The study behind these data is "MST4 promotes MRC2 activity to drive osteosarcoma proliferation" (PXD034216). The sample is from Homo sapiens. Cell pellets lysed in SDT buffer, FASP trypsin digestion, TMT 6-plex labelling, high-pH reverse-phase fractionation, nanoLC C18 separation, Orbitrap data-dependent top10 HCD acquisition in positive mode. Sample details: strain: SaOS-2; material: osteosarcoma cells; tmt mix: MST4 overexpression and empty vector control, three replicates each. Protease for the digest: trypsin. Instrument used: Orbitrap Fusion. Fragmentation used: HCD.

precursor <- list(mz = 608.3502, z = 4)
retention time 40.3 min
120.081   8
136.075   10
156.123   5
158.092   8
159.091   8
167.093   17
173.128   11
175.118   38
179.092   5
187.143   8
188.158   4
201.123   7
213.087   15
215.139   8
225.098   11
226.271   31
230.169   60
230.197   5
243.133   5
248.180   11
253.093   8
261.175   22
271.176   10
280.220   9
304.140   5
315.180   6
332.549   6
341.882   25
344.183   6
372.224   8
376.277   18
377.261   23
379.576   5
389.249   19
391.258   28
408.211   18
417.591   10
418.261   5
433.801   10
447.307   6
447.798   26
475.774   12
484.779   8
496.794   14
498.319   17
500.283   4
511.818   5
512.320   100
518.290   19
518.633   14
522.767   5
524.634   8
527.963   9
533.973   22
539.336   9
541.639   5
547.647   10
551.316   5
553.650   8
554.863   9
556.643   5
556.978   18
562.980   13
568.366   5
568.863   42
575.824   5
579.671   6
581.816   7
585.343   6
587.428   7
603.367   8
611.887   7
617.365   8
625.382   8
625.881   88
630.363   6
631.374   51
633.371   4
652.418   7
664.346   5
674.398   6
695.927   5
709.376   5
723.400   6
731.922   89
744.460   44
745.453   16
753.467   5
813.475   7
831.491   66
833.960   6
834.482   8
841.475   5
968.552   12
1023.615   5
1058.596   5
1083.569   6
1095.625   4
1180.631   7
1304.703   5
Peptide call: [+229.1629]-K[+229.1629]H[+57.0215]LEINPDHSIIETLR
Confidence: 90%
Also possible: none in contention
Monoisotopic mass: 2429.3796 Da
Precursor mass error: -3.3 ppm
Bond coverage: 14 of 15
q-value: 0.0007
Protein: Heat shock protein HSP 90-alpha (HSP90AA1, P07900)
Protein positions: 632-647
Protein's organism: Homo sapiens
Labelled peaks:
- y1-NH3, 158.092
- SI-CO internal, 173.128
- y1, 175.118
- TL-CO internal, 187.143
- SI internal, 201.123
- PD internal, 213.087
- TL internal, 215.139
- HS internal, 225.098
- intact tag, 230.169
- LE internal, 243.133
- DH internal, 253.093
- b2+++, 261.175
- y2-NH3, 271.176
- b4+++, 341.882
- IET internal, 344.183
- y3-NH3, 372.224
- b5+++, 379.576
- y3, 389.249
- b2++, 391.258
- b6+++, 417.591
- b3++, 447.798
- y8-H2O++, 475.774
- y8++, 484.779
- y4-H2O, 500.283
- b4++, 512.320
- y4, 518.290
- b9+++, 533.973
- b10+++, 562.980
- b5++, 568.863
- y10-H2O++, 581.816
- b1, 587.428
- b6-NH3++, 617.365
- b6++, 625.881
- y5, 631.374
- b8-NH3++, 723.400
- b8++, 731.922
- y6, 744.460
- y7-H2O, 813.475
- y7, 831.491
- y8, 968.552
- y9, 1083.569
- y10, 1180.631